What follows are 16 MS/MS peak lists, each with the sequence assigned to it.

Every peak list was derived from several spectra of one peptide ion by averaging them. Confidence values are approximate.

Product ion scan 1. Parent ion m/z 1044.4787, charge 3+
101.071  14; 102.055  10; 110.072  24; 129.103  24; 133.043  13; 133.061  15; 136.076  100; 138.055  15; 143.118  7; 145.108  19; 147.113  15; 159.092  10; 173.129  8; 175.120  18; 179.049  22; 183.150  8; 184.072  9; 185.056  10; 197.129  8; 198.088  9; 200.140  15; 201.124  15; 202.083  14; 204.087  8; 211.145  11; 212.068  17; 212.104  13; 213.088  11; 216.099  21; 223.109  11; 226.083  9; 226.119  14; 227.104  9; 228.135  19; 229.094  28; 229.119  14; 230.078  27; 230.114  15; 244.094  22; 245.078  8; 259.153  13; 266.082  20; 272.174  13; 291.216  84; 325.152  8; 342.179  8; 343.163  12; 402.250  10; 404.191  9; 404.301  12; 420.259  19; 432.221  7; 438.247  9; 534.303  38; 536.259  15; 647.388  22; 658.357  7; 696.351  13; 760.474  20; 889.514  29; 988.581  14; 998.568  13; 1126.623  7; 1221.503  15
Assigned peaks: y1 291.22 | y2 420.26 | y3 534.30 | y4 647.39 | y5 760.47 | y6 889.51 | y7 988.58 | b1 259.15 | b3 536.26 | b9 1221.50 | y2-H2O 402.25 | int NNI 342.18 | immonium E 102.06 | immonium C(cam) 133.04 | immonium Y 136.08 | tag ion 145.11
Sequence: (itraq4)-NNYDNNNNNIC(cam)DDGFNTVELLNEK(itraq4)
Posterior probability: 0.90

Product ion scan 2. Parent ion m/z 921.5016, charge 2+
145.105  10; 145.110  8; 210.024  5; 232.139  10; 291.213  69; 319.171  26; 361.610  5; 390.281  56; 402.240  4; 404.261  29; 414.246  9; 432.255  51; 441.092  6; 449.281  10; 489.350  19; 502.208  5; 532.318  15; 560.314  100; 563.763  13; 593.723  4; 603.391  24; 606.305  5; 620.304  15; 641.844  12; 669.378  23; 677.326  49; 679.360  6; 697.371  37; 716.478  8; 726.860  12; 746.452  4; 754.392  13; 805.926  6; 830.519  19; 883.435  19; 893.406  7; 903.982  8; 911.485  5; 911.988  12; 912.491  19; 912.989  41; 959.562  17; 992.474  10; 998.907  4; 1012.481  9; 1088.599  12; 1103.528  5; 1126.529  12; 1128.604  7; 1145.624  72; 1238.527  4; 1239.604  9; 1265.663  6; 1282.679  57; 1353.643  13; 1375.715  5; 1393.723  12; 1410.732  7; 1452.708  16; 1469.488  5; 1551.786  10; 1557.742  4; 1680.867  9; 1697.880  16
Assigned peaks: y1 291.21 | y2 390.28 | y3 489.35 | y4 603.39 | y5 716.48 | y6 830.52 | y7 959.56 | y8 1088.60 | y9 1145.62 | y10 1282.68 | y10 2+ 641.84 | y11 1410.73 | y13 2+ 805.93 | b1 232.14 | b2 319.17 | b3 432.26 | b4 560.31 | b5 697.37 | b6 754.39 | b7 883.44 | b8 1012.48 | b9 2+ 563.76 | b10 1239.60 | b10 2+ 620.30 | b11 1353.64 | b11 2+ 677.33 | b12 1452.71 | b12 2+ 726.86 | b13 1551.79 | y9-NH3 1128.60 | y10-NH3 1265.66 | y11-NH3 1393.72 | b3-H2O 414.25 | b5-H2O 679.36 | a3 404.26 | a4 532.32 | a5 669.38 | prec-H2O 2+ 912.49 | prec-NH3 2+ 912.99 | tag ion 145.11
Sequence: (itraq4)-SSIQHGEENLNVVK(itraq4)
Posterior probability: 0.99

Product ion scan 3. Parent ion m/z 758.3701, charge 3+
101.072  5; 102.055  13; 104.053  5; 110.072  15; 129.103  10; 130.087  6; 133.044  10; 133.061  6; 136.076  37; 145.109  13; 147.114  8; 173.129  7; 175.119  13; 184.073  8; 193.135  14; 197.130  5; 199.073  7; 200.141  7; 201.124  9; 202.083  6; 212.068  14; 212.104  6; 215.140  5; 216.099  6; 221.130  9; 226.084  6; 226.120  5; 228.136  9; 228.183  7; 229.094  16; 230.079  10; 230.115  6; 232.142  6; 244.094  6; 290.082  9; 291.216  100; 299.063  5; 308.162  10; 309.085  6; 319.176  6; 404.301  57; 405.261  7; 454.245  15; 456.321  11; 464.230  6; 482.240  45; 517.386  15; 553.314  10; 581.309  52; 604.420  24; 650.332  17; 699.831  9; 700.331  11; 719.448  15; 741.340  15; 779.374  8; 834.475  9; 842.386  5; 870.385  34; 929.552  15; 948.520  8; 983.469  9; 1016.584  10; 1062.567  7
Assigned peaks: y1 291.22 | y2 404.30 | y3 517.39 | y4 604.42 | y5 719.45 | y6 834.48 | y7 948.52 | y8 1062.57 | b1 232.14 | b2 319.18 | b3 482.24 | b4 581.31 | b5 741.34 | b6 870.39 | b7 983.47 | b3-H2O 464.23 | a3 454.25 | a4 553.31 | a6 842.39 | int SL-CO 173.13 | int LN-CO 200.14 | int SL 201.12 | int ND-CO 202.08 | int LN 228.14 | int NN 229.09 | int ND 230.08 | int C(cam)E 290.08 | immonium E 102.06 | immonium C(cam) 133.04 | immonium Y 136.08 | tag ion 145.11
Sequence: (itraq4)-SSYVC(cam)ELNNNNDDSLLK(itraq4)
Posterior probability: 0.99

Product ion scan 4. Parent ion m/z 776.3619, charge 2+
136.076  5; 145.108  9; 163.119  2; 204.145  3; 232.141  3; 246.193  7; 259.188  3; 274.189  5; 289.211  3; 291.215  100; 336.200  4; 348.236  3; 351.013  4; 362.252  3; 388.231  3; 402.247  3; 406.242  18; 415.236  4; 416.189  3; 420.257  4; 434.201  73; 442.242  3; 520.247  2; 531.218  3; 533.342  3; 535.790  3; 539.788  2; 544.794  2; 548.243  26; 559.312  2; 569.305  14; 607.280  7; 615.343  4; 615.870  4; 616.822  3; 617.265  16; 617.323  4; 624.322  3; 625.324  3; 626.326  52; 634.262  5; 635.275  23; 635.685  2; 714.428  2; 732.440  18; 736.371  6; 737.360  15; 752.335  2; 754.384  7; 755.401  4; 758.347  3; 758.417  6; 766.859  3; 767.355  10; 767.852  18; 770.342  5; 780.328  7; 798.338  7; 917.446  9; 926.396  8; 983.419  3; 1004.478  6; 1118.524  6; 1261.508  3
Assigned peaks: y1 291.22 | y2 406.24 | y3 569.31 | y4 626.33 | y5 754.38 | y6 917.45 | y7 1004.48 | y8 1118.52 | b1 232.14 | b3 434.20 | b4 548.24 | b5 635.28 | b6 798.34 | b7 926.40 | b8 983.42 | b10 1261.51 | y1-NH3 274.19 | y2-H2O 388.23 | y5-H2O 736.37 | y5-NH3 737.36 | b3-H2O 416.19 | b4-NH3 531.22 | b6-H2O 780.33 | a1 204.15 | a4 520.25 | a5 607.28 | a6 770.34 | prec-H2O 2+ 767.36 | prec-NH3 2+ 767.85 | immonium Y 136.08 | tag ion 145.11
Sequence: (itraq4)-SSDNSYQGYDK(itraq4)
Posterior probability: 0.99

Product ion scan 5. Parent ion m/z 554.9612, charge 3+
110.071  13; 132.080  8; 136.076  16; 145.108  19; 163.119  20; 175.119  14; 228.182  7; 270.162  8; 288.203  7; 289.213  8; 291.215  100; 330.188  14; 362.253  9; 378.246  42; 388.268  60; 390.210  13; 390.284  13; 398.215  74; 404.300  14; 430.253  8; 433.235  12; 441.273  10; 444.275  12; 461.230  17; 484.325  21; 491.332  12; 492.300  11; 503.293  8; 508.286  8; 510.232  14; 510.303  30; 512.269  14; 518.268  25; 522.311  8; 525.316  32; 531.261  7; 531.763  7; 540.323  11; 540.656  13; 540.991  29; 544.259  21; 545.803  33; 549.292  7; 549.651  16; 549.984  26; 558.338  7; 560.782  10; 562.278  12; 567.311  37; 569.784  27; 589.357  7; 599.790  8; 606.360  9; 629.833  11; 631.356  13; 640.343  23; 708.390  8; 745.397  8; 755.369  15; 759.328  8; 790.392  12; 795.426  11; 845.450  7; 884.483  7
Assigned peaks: y1 291.22 | y2 378.25 | y3 525.32 | y4 640.34 | y5 755.37 | b2 430.25 | b3 567.31 | b5 795.43 | b5 2+ 398.22 | b7 2+ 512.27 | b8 2+ 569.78 | y3-NH3 508.29 | b8-H2O 2+ 560.78 | immonium H 110.07 | tag ion 145.11
Sequence: (itraq4)-REHIDLDDFSK(itraq4)
Posterior probability: 0.99

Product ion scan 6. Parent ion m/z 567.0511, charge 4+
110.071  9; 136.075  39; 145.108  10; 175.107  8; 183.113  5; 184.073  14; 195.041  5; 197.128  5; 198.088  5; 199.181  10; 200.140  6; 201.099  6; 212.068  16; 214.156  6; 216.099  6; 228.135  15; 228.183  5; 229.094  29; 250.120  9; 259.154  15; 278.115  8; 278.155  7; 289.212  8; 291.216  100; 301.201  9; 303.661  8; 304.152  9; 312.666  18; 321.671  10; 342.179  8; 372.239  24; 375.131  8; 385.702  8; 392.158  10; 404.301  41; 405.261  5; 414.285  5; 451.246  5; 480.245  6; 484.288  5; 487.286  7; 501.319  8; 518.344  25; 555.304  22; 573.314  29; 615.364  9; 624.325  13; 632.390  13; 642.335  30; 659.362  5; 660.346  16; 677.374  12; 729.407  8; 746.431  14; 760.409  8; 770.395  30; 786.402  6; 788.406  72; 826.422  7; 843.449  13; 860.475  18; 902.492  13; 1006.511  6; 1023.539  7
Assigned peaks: y1 291.22 | y2 404.30 | y3 518.34 | y4 632.39 | y5 746.43 | y6 860.48 | y7 1023.54 | b1 259.15 | b2 372.24 | b4 573.31 | b5 660.35 | b6 788.41 | y3-NH3 501.32 | y4-NH3 615.36 | y5-NH3 729.41 | y6-NH3 843.45 | y7-NH3 1006.51 | b4-H2O 555.30 | b5-H2O 642.34 | b6-H2O 770.40 | a6 760.41 | int SQ-H2O 198.09 | int IN-CO 200.14 | int NN-CO 201.10 | int SQ 216.10 | int IN 228.14 | int NN 229.09 | int NY-CO 250.12 | int NY 278.12 | int INN 342.18 | int NNY 392.16 | immonium Y 136.08 | tag ion 145.11
Sequence: (itraq4)-NINSSQIINNYNNNNIK(itraq4)
Posterior probability: 0.99

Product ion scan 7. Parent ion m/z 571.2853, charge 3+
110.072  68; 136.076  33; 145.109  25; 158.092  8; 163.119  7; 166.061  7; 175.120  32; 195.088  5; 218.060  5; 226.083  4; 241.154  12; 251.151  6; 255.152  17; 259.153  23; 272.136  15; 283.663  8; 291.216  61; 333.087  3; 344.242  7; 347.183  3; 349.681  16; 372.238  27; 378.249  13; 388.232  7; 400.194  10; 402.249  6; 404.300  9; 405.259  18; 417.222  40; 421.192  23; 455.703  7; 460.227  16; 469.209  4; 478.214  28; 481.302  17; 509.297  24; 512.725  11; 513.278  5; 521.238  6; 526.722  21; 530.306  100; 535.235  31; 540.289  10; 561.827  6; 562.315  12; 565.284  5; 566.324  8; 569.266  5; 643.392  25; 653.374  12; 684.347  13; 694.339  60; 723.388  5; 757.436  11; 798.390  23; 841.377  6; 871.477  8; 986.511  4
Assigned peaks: y1 175.12 | y3 417.22 | y4 530.31 | y5 643.39 | y6 757.44 | y7 871.48 | y8 986.51 | b1 259.15 | b2 372.24 | b3 509.30 | b3 2+ 255.15 | b4 566.32 | b4 2+ 283.66 | b6 841.38 | b6 2+ 421.19 | b7 2+ 478.21 | b8 2+ 535.24 | y1-NH3 158.09 | y2-NH3 272.14 | y3-NH3 400.19 | y4-NH3 513.28 | b7-H2O 2+ 469.21 | b8-NH3 2+ 526.72 | a2 344.24 | a3 481.30 | prec-H2O 3+ 565.28 | int HG 195.09 | int GC(cam) 218.06 | int IH 251.15 | int GC(cam)D 333.09 | immonium H 110.07 | tag ion 145.11
Sequence: (itraq4)-NIHGC(cam)DNNIIQNR
Posterior probability: 0.99

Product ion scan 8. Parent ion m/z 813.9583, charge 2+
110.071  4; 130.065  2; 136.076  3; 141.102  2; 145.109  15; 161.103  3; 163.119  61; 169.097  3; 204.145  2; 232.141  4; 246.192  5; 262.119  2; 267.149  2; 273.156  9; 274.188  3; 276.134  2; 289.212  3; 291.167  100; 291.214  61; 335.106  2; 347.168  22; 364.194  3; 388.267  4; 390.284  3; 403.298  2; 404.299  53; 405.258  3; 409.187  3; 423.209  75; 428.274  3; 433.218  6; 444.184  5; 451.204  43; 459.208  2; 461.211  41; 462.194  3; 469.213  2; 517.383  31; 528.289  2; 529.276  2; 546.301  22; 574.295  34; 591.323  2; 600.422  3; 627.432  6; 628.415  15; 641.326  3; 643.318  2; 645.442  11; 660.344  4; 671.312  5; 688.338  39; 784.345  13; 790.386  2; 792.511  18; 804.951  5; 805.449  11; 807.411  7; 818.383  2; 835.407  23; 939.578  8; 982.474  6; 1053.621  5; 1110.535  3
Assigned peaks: y1 291.21 | y2 404.30 | y3 517.38 | y4 645.44 | y5 792.51 | y6 939.58 | y7 1053.62 | b1 232.14 | b2 347.17 | b3 461.21 | b4 574.30 | b5 688.34 | b6 835.41 | b7 982.47 | b8 1110.54 | y1-NH3 274.19 | y4-H2O 627.43 | y4-NH3 628.42 | b3-NH3 444.18 | b5-NH3 671.31 | b6-NH3 818.38 | a1 204.15 | a3 433.22 | a4 546.30 | a5 660.34 | a6 807.41 | prec-H2O 2+ 804.95 | prec-NH3 2+ 805.45 | int NF 262.12 | int FQ 276.13 | int NFF 409.19 | int FFQ 423.21 | tag ion 145.11
Sequence: (itraq4)-SDNLNFFQLLK(itraq4)
Posterior probability: 0.99

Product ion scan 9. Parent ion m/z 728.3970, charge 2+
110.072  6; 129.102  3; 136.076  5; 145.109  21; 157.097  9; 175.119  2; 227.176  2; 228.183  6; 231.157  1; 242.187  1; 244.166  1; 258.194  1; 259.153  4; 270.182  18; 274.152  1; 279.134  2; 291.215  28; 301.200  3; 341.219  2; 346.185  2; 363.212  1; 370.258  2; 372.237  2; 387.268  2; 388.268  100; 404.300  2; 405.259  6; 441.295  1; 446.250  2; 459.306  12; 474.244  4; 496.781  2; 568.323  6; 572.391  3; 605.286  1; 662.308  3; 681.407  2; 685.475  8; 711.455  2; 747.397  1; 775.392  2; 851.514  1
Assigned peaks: y1 291.22 | y2 405.26 | y3 568.32 | y4 681.41 | y6 851.51 | b1 259.15 | b2 346.19 | b3 474.24 | b4 605.29 | b5 662.31 | b6 775.39 | a1 231.16 | a3 446.25 | a6 747.40 | immonium Y 136.08 | tag ion 145.11
Sequence: (itraq4)-NSQMGLIYNK(itraq4)
Posterior probability: 0.99

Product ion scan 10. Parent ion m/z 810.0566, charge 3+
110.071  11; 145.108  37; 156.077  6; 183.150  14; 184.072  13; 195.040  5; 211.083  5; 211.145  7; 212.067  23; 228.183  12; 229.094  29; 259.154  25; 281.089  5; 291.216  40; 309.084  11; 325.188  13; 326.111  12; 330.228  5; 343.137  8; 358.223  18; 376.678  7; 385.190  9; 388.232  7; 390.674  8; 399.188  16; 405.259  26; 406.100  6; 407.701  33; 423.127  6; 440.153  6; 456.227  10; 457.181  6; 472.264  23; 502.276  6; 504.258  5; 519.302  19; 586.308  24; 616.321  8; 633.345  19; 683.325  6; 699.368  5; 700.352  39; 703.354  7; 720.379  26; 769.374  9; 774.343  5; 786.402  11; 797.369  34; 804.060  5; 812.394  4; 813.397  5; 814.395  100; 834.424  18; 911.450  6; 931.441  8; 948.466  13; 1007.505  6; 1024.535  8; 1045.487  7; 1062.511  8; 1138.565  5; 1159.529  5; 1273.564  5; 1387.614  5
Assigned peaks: y1 291.22 | y2 405.26 | y3 519.30 | y4 633.35 | y5 720.38 | y6 834.42 | y7 948.47 | y8 1062.51 | b1 259.15 | b2 358.22 | b3 472.26 | b4 586.31 | b5 700.35 | b6 814.40 | b7 911.45 | b8 1024.54 | y2-NH3 388.23 | y3-NH3 502.28 | y4-NH3 616.32 | y5-NH3 703.35 | y7-NH3 931.44 | y8-NH3 1045.49 | y9-NH3 1159.53 | y10-NH3 1273.56 | y11-NH3 1387.61 | b5-NH3 683.33 | b6-NH3 797.37 | b8-NH3 1007.51 | a2 330.23 | a6 786.40 | prec-H2O 3+ 804.06 | int PL-CO 183.15 | int PL 211.15 | int NN 229.09 | int NPL 325.19 | int NNN 343.14 | int LNNN 456.23 | int NNNN 457.18 | tag ion 145.11
Sequence: (itraq4)-NVNNNNPLNNNNNNSNNNK(itraq4)
Posterior probability: 0.99

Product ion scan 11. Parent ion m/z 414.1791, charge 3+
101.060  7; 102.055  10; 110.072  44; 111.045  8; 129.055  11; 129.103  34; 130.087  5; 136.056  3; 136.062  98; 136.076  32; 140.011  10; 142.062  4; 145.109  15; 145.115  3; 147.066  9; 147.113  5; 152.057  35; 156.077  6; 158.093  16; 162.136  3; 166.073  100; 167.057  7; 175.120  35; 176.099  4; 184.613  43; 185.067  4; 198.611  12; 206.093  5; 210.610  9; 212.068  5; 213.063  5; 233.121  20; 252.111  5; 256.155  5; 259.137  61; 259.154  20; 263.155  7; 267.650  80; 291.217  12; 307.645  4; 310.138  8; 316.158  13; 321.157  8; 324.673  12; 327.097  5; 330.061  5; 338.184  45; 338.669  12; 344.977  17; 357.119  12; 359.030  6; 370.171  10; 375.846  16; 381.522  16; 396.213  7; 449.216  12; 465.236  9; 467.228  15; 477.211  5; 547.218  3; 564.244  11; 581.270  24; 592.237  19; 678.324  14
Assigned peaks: y1 175.12 | y2 338.18 | y3 467.23 | y4 581.27 | y5 678.32 | b1 259.15 | b2 396.21 | b2 2+ 198.61 | y1-NH3 158.09 | y2-NH3 321.16 | y3-H2O 449.22 | y4-NH3 564.24 | b3-H3PO4 465.24 | b3-H3PO4 2+ 233.12 | b5-H3PO4 2+ 338.67 | prec-H3PO4 3+ 381.52 | immonium E 102.06 | immonium H 110.07 | immonium Y 136.08 | tag ion 145.11
Sequence: (itraq4)-NHS(ph)PNEYR
Posterior probability: 0.99

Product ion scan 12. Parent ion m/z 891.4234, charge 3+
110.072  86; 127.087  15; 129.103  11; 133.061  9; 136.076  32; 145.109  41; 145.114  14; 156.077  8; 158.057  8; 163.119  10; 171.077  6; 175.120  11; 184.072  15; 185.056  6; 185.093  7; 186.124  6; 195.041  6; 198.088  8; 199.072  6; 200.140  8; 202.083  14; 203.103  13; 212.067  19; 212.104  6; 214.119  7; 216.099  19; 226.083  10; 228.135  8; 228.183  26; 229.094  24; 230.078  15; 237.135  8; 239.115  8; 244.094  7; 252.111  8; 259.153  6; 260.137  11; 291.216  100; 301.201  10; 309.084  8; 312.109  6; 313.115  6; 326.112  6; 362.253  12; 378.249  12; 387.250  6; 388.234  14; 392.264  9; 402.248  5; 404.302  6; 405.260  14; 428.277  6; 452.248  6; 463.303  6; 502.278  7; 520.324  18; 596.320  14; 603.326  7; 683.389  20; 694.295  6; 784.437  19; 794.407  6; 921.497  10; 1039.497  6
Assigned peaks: y1 291.22 | y2 362.25 | y3 463.30 | y4 520.32 | y5 683.39 | y6 784.44 | y7 921.50 | b1 312.11 | b5 694.30 | y7-H2O 2+ 452.25 | y8-NH3 2+ 502.28 | b5-H3PO4 596.32 | b9-H3PO4 1039.50 | int NS-H2O 184.07 | int NV-CO 186.12 | int SQ-H2O 198.09 | int NS 202.08 | int NV 214.12 | int SQ 216.10 | int DN 230.08 | int VH 237.14 | int HT 239.12 | immonium H 110.07 | immonium Y 136.08 | tag ion 145.11
Sequence: (itraq4)-S(ph)GPLDNSQNVSQSNVHTYGTAK(itraq4)
Posterior probability: 0.85

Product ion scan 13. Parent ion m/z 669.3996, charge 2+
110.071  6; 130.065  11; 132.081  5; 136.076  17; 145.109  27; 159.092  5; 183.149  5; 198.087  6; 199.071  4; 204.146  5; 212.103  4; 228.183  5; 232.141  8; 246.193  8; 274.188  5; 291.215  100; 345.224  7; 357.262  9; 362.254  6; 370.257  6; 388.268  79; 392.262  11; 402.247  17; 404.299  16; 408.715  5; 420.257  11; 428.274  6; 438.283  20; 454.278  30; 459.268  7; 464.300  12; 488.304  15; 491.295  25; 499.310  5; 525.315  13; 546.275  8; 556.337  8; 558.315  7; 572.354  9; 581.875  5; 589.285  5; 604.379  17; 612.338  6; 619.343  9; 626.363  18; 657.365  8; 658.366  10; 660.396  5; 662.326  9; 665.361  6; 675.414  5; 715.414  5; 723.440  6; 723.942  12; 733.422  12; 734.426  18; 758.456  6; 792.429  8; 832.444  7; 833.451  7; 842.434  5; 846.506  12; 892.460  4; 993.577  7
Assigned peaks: y1 291.22 | y2 420.26 | y3 491.30 | y4 604.38 | y5 733.42 | y6 846.51 | y7 993.58 | b1 232.14 | b2 345.22 | b5 734.43 | y1-NH3 274.19 | y2-H2O 402.25 | y5-H2O 715.41 | a1 204.15 | a3 464.30 | prec-H2O 2+ 660.40 | tag ion 145.11
Sequence: (itraq4)-SIFLEIAEK(itraq4)
Posterior probability: 0.99

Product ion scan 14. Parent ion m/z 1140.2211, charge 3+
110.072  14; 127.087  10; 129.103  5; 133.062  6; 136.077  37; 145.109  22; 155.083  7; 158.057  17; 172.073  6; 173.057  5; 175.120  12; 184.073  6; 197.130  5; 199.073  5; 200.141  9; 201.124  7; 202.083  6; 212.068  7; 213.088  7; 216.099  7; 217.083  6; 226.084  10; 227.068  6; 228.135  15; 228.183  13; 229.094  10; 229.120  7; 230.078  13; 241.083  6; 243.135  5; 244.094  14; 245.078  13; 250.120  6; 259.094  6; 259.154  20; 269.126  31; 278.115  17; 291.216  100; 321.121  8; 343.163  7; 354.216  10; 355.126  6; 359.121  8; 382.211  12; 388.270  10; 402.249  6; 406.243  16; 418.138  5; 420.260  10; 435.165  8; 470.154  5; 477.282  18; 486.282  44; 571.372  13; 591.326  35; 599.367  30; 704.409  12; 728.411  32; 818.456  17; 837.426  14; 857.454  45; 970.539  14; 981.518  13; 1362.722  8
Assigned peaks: y1 291.22 | y2 406.24 | y3 477.28 | y4 591.33 | y5 704.41 | y6 818.46 | y7 981.52 | y11 1362.72 | b1 259.15 | b3 486.28 | b4 599.37 | b5 728.41 | b6 857.45 | b7 970.54 | a4 571.37 | int PG-CO 127.09 | int PG 155.08 | int GN 172.07 | int IN-CO 200.14 | int ND-CO 202.08 | int NE-CO 216.10 | int ED-CO 217.08 | int NE-H2O 226.08 | int ED-H2O 227.07 | int IN 228.14 | int ND 230.08 | int EE-H2O 241.08 | int LE 243.14 | int NE 244.09 | int ED 245.08 | int YN-CO 250.12 | int EE 259.09 | int PGN 269.13 | int YN 278.12 | int LND 343.16 | int NED 359.12 | int PGNL 382.21 | immonium Y 136.08 | tag ion 145.11
Sequence: (itraq4)-NINLEEIQNEDELNDEPGNLYNINADK(itraq4)
Posterior probability: 0.99

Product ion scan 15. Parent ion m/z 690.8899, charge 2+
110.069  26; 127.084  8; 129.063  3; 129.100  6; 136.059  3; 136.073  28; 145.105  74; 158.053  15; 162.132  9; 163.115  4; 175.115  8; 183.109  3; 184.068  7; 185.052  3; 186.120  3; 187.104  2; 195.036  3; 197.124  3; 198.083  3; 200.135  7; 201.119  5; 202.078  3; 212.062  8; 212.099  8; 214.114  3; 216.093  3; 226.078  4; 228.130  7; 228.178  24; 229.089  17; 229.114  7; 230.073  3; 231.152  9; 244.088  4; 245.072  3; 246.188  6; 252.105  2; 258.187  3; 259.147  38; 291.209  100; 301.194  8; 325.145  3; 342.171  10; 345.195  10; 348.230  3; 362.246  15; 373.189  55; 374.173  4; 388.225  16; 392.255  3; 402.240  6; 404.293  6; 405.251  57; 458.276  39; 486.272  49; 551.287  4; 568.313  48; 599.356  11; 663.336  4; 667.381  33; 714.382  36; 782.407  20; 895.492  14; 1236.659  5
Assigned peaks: y1 291.21 | y2 405.25 | y3 568.31 | y4 667.38 | y5 782.41 | y6 895.49 | b1 259.15 | b2 373.19 | b3 486.27 | b4 599.36 | b5 714.38 | y2-NH3 388.23 | y3-NH3 551.29 | a1 231.15 | a2 345.20 | a3 458.28 | int NL-CO 200.14 | int LD-CO 201.12 | int NL 228.13 | int LD 229.11 | immonium Y 136.07 | tag ion 145.11
Sequence: (itraq4)-NNLLDVYNK(itraq4)
Posterior probability: 0.99

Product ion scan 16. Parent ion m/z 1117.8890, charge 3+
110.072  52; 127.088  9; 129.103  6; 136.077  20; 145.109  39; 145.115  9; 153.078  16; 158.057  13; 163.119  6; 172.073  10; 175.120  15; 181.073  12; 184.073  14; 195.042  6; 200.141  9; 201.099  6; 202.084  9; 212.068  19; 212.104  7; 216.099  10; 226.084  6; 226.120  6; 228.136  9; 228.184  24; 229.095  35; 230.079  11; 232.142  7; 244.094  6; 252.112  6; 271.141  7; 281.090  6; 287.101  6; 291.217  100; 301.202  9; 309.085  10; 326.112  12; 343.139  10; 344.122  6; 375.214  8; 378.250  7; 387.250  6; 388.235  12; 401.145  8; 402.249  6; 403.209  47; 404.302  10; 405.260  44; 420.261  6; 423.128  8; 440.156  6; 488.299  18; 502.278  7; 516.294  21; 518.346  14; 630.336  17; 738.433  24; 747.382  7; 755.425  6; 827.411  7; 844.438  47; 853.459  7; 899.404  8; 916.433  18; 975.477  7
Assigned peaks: y1 291.22 | y2 405.26 | y3 518.35 | y5 738.43 | y6 853.46 | y11 2+ 755.43 | b1 232.14 | b3 403.21 | b4 516.29 | b5 630.34 | b9 916.43 | y2-H2O 387.25 | y2-NH3 388.24 | b9-NH3 899.40 | a3 375.21 | a4 488.30 | int GGG 172.07 | int GEG-H2O 226.08 | int NGG 229.10 | int GGD 230.08 | int GEG 244.09 | int GNV 271.14 | int GGGD 287.10 | int NK(itraq4)D 502.28 | immonium Y 136.08 | tag ion 145.11
Sequence: (itraq4)-SGNINGGGDINGGGDINGEGNVNK(itraq4)DGYINK(itraq4)
Posterior probability: 0.90

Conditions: The sample was taken from Plasmodium falciparum. Spectra were acquired by HCD fragmentation.